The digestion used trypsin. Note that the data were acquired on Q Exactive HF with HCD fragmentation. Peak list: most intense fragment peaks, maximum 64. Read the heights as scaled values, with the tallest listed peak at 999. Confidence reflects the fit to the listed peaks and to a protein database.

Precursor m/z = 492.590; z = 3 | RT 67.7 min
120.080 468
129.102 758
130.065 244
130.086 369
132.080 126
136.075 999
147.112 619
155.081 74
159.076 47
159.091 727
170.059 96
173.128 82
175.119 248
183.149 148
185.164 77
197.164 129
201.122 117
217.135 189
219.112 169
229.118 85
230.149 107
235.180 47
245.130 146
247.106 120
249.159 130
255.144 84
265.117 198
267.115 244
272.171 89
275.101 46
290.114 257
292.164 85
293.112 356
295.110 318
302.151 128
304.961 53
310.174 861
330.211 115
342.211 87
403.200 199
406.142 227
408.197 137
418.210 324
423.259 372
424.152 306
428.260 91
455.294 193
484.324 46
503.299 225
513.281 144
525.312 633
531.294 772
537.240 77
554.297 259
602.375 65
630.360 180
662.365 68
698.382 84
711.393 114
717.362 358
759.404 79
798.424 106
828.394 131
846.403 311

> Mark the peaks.
147.112 y1 +K, 310.174 y2 +Y, 423.259 y3 +L, 554.297 y4 +M, 717.362 y5 +Y, 846.403 y6 +E, 230.149 b2 +KT, 418.210 b4 +GM, 531.294 b5 +L, 630.360 b6 +V, 759.404 b7 +E, 129.102 y1-H2O, 130.086 y1-NH3, 292.164 y2-H2O, 828.394 y6-H2O, 513.281 b5-H2O, 503.299 a5, 290.114 internal-TGM, 302.151 internal-GML, 403.200 internal-TGML, 406.142 internal-EYM-H2O, 424.152 internal-EYM, 136.075 immonium Y

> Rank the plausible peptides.
KTGMLVEYMLYK (99%)

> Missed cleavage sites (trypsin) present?
Missed after K1; count 1.

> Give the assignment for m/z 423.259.
The signal at m/z 423.259 corresponds to y3, namely the last 3 residues (LYK), charge 1+.

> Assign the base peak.
Ion: immonium Y. m/z: 136.075. Corresponds to the immonium ion of tyrosine.

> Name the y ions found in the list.
y1, y2, y3, y4, y5 and y6.